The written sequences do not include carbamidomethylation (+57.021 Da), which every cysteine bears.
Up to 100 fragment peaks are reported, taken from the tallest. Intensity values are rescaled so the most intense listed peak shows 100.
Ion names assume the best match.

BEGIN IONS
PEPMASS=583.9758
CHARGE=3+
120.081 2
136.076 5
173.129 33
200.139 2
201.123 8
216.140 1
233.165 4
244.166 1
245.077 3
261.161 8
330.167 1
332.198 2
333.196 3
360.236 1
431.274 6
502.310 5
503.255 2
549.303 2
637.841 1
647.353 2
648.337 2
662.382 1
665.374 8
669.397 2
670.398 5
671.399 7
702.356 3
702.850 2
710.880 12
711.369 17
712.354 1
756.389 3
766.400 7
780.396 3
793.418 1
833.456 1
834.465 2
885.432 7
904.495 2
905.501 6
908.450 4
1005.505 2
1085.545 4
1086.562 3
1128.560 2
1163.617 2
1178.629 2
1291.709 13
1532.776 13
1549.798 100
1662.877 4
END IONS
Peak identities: 136.076 is immonium Y, 173.129 is a2, 201.123 is b2, 216.140 is y4^2, 245.077 is ED internal, 330.167 is b3, 333.196 is y6^2, 360.236 is y3, 431.274 is y4, 502.310 is y5, 503.255 is y9-NH3^2, 637.841 is y11-NH3^2, 648.337 is y6-NH3, 665.374 is y6, 710.880 is y12^2, 711.369 is b6-NH3, 766.400 is y13-H2O^2, 780.396 is y7, 1005.505 is y9-NH3, 1085.545 is b9, 1178.629 is y10, 1291.709 is y11, 1532.776 is y13-NH3, 1549.798 is y13, 1662.877 is y14
Peptide matches:
- SLEELRLEDYAAGRK (99%)
Mods: none
Elemental formula: C75H124N22O26
Calculated monoisotopic mass: 1748.9057 Da
Mass error: -0.1 ppm
Matched intensity: 76%
Protein: Nuclear pore complex protein Nup98-Nup96 (LOC113508908, A0A7E5X573)
Residues: 225-239
Organism: Trichoplusia ni
Order not shown by the fragments: R6-E8, G13-K15

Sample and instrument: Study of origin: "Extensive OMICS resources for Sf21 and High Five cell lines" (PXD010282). Organisms in this study: Spodoptera frugiperda and Trichoplusia ni. Experimental condition: strain: High Five; material: cells; extract: tryptic peptides, high pH reversed-phase prefractionated; method: MaxQuant Andromeda peak list, HCD FTMS. Protease for the digest: trypsin. The software merged each recognised isotope cluster into one peak at charge 1.